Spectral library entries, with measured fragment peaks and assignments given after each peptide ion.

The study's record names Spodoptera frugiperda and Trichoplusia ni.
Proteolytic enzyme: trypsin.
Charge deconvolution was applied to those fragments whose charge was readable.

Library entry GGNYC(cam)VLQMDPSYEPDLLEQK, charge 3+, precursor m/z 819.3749
136.076 22 [immonium Y]
147.113 4 [y1+]
157.097 4 [int(PS-CO)]
167.081 4 [int(PS-H2O)]
185.092 10 [int(PS)]
213.086 7 [int(DP)]
229.094 9 [b3+]
232.111 6 [int(C(cam)V-CO)]
242.150 8 [int(LQ)]
258.144 5 [y2-NH3+]
260.106 5 [int(C(cam)V)]
275.172 6 [y2+]
326.171 12 [int(PDL)]
347.135 4
364.161 7 [a4+]
375.133 5 [b4-NH3+]
380.153 4
386.204 10 [y3-H2O+]
392.156 9 [b4+]
404.212 8 [y3+]
439.255 5 [int(PDLL)]
477.198 10 [int(PSYE)]
488.214 4
517.302 8 [y4+]
543.221 6
568.296 9 [int(PDLLE)]
630.388 14 [y5+]
634.227 11 [b6-NH3+]
651.257 7 [b6+]
696.358 6 [int(PDLLEQ)]
745.408 7 [y6+]
747.319 9 [b7-NH3+]
764.338 4 [b7+]
842.463 100 [y7+]
953.507 7
971.507 18 [y8+]
1134.569 18 [y9+]
1138.465 4 [b10+]
1221.595 13 [y10+]
1318.654 43 [y11+]
Match probability: 0.99

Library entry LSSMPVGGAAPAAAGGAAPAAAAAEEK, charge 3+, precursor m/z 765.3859
169.097 6 [int(AP)]
186.087 6 [int(GGA)]
240.134 10 [int(AAP)]
257.124 3 [int(GGAA)]
270.146 7 [b3-H2O+]
288.157 4 [b3+]
311.172 8 [int(PVGG)]
343.201 3
382.209 8 [int(PVGGA)]
425.213 3 [int(PAAAGG)]
453.248 11 [int(PVGGAA)]
476.233 4 [y4+]
496.254 4
506.268 3
547.273 8 [y5+]
556.784 3
567.290 4
582.285 5
618.309 5 [y6+]
621.334 3
689.349 9 [y7+]
692.373 4
711.341 3 [b8-H2O+]
760.387 7 [y8+]
763.410 5
800.391 4 [b9+]
853.422 5 [b10-H2O+]
857.437 100 [y9+]
871.438 18 [b10+]
928.474 20 [y10+]
948.493 3
999.514 5 [y11+]
1039.521 14 [b12+]
1039.529 7
1056.531 4 [y12+]
1110.566 19 [b13+]
1113.558 19 [y13+]
1181.604 6 [b14+]
1184.603 3 [y14+]
1238.621 9 [b15+]
Match probability: 0.99

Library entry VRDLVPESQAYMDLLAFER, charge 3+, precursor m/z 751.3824
120.081 5 [b2-NH3++]
133.086 20
136.076 17 [immonium Y]
175.119 9 [y1+]
177.112 6
199.109 5 [int(PE-CO)]
216.099 5 [int(SQ)]
227.103 12 [int(PE)]
287.136 4 [y2-NH3+]
331.161 4
410.138 7 [int(YMD)]
424.180 6
442.193 9 [int(PESQ)]
451.230 15 [y3+]
484.285 6 [b4+]
513.225 7
522.269 30 [y4+]
555.362 19 [a5+]
583.357 100 [b5+]
635.351 30 [y5+]
748.435 32 [y6+]
781.453 5 [a7+]
809.453 26 [b7+]
863.463 55 [y7+]
878.475 10 [b8-H2O+]
884.511 20
896.484 11 [b8+]
922.355 6
994.505 68 [y8+]
997.564 6
1024.540 15 [b9+]
1067.583 9 [a10+]
1095.579 36 [b10+]
1095.587 11
1157.565 66 [y9+]
1228.603 28 [y10+]
1230.619 8
1258.653 9 [b11+]
1504.727 5
1505.713 7
Match probability: 0.99

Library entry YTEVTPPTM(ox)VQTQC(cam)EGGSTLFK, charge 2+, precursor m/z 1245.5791
136.076 2 [immonium Y]
147.112 2 [y1+]
178.235 7
201.123 2 [int(VT)]
231.098 2 [int(TE)]
237.124 2 [a2+]
247.108 7 [b2-H2O+]
265.119 5 [b2+]
294.183 7 [y2+]
312.157 4 [int(TEV-H2O)]
330.167 7 [int(TEV)]
376.151 10 [b3-H2O+]
394.159 10 [b3+]
407.265 2 [y3+]
443.200 2 [int(PPTM(ox))]
477.198 2
493.232 2 [b4+]
542.269 2 [int(PPTM(ox)V)]
576.270 4 [b5-H2O+]
670.327 2 [int(PPTM(ox)VQ)]
709.388 3 [y7+]
901.413 2
998.464 5 [y9+]
999.477 5 [y18++]
1126.541 2 [y10+]
1188.512 2
1227.568 7 [y11+]
1228.552 2
1338.614 2 [y12-NH3+]
1355.624 8 [y12+]
1454.675 5 [y13+]
1455.703 3
1603.732 2
1735.825 4 [y16-CH4SO+]
1736.849 3
1799.821 5
1799.834 8 [y16+]
1832.889 68 [y17-CH4SO+]
1878.880 10 [y17-H2O+]
1896.886 100 [y17+]
Match probability: 0.99